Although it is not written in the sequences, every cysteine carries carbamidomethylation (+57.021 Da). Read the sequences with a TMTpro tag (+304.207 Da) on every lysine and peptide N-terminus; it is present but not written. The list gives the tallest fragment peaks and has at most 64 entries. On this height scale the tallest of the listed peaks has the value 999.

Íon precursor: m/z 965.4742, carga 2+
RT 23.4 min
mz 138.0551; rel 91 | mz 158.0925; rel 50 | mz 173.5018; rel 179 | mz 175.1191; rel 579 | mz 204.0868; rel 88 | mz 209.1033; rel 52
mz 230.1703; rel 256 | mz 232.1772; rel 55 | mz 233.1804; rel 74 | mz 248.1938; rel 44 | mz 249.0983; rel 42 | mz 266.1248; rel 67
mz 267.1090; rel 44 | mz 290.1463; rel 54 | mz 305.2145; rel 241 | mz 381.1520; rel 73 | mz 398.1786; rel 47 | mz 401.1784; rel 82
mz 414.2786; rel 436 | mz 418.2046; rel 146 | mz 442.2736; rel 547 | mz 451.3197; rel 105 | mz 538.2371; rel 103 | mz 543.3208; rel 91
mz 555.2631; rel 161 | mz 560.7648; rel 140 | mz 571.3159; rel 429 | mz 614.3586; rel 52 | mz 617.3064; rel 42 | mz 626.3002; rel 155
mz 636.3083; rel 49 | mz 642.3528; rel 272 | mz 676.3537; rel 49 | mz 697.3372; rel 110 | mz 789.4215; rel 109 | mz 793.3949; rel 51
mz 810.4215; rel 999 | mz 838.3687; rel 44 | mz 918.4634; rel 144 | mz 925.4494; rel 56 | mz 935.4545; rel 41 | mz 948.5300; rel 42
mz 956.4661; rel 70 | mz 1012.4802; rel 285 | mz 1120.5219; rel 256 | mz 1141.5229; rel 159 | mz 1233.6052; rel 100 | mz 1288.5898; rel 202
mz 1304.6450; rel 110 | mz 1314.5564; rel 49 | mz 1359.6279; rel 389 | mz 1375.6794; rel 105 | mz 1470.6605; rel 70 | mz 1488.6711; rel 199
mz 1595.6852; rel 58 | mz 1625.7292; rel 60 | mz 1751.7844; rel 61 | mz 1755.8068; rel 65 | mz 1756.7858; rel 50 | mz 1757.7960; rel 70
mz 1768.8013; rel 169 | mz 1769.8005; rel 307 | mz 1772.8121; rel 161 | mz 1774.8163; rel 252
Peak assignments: 810.4215 -> y7, 175.1191 -> y1, 442.2736 -> b1, 414.2786 -> a1, 571.3159 -> b2, 1359.6279 -> y12, 1012.4802 -> y9, 642.3528 -> b3, 1120.5219 -> b7, 305.2145 -> cleaved tag, 1288.5898 -> y11, 1488.6711 -> y13, 555.2631 -> y4, 1141.5229 -> y10, 626.3002 -> y5, 418.2046 -> y3, 918.4634 -> b5, 560.7648 -> b7^2, 1304.6450 -> b9, 697.3372 -> y6, 789.4215 -> b4, 1375.6794 -> b10, 538.2371 -> y4-17, 1233.6052 -> b8, 543.3208 -> a2, 401.1784 -> y3-17, 381.1520 -> int. HQD, 1470.6605 -> y13-18, 956.4661 -> precursor-18^2, 266.1248 -> int. HQ, 925.4494 -> y8, 290.1463 -> y2, 614.3586 -> a3, 209.1033 -> int. AH, 793.3949 -> y7-17, 158.0925 -> y1-17, 617.3064 -> b8^2
Matches:
#1 HEAFESDLAAHQDR (99%)
Calculated mass: 1928.9301 Da
Mass error: +1.9 ppm
Matched intensity: 74%
Cleavages seen: 13 of 13
Neutral mass: 1928.934 Da
Order not fixed by the main ion series: none

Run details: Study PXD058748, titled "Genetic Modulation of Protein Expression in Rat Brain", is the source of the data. Sample species: Rattus norvegicus. Experimental condition: material: whole brain. Peptides were produced with trypsin as the protease. MS2 spectra: HCD, acquired on Orbitrap Fusion.